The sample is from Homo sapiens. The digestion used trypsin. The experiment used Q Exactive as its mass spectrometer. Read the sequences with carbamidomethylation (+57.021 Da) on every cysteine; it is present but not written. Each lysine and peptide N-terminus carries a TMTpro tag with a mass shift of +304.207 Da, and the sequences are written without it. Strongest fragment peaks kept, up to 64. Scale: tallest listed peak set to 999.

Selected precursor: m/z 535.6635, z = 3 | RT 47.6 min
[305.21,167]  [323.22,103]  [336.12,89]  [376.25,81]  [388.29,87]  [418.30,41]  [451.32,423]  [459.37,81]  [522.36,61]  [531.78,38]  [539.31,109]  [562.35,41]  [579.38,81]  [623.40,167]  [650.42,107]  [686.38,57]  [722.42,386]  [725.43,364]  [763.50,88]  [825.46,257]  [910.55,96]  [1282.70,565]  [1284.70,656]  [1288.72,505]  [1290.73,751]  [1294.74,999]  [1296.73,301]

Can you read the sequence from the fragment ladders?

The precursor at m/z 535.6635 with charge 3+ has a neutral mass of 1603.969 Da.

y series from the C-terminal end, starting value H2O + H+ (19.018):
y1 451.32: +432.30 = K(+304.21)
y2 579.38: +128.06 = Q
y3 650.42: +71.04 = A
y4 763.50: +113.08 = L/I
Difference between MH+ and the last y ion: 841.48 = an unread stretch

The b ions, taken from the N-terminus, build up from a proton (1.007):
b1 376.25: +375.24 = A with the terminal +304.21
b2 539.31: +163.06 = Y
b3 686.38: +147.07 = F

b 686.38 plus y 763.50 differs from the neutral mass plus two protons by 156.10 = R

The spectrum is assigned to AYFRLAQK, calculated mass 1603.970 Da. The masses do not tell L from I, so that choice is not read from the ladders.

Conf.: confident, 99%
Peak annotations: y1 +K = 451.32, y2 +Q = 579.38, y3 +A = 650.42, y4 +L = 763.50, b1 +A = 376.25, b2 +Y = 539.31, b3 +F = 686.38, y2-NH3 = 562.35, b4-NH3 = 825.46, cleaved tag = 305.21